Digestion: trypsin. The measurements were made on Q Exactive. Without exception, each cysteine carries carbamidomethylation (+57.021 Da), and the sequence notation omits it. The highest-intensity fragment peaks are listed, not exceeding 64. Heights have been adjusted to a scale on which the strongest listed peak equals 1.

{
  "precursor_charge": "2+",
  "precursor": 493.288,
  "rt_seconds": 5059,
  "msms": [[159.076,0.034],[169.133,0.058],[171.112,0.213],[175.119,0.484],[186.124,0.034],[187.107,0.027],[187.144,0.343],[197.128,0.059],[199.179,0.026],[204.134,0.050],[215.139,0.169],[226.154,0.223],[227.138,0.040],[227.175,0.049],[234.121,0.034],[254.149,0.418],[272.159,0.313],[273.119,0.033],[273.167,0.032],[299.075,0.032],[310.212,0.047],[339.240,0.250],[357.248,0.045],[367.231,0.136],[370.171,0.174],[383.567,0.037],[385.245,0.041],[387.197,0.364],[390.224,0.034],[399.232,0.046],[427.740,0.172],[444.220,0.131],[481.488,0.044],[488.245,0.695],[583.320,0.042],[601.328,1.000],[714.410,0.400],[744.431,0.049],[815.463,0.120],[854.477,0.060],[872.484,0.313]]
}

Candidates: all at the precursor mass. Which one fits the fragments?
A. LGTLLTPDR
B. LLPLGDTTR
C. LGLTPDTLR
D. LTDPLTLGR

A fits best. b and y ions with a match: 10 for A, 3 for B, 6 for C and 3 for D.

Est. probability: 0.99
Annotated peaks: 175.119 = y1; 387.197 = y3; 488.245 = y4; 601.328 = y5; 714.410 = y6; 815.463 = y7; 872.484 = y8; 171.112 = b2; 272.159 = b3; 385.245 = b4; 273.119 = y2-NH3; 370.171 = y3-NH3; 583.320 = y5-H2O; 399.232 = y7-H2O++; 854.477 = y8-H2O; 427.740 = y8-H2O++; 254.149 = b3-H2O; 367.231 = b4-H2O; 357.248 = a4; 159.076 = internal GT; 187.144 = internal TL-CO; 197.128 = internal TL-H2O; 199.179 = internal LL-CO; 215.139 = internal TL; 227.175 = internal LL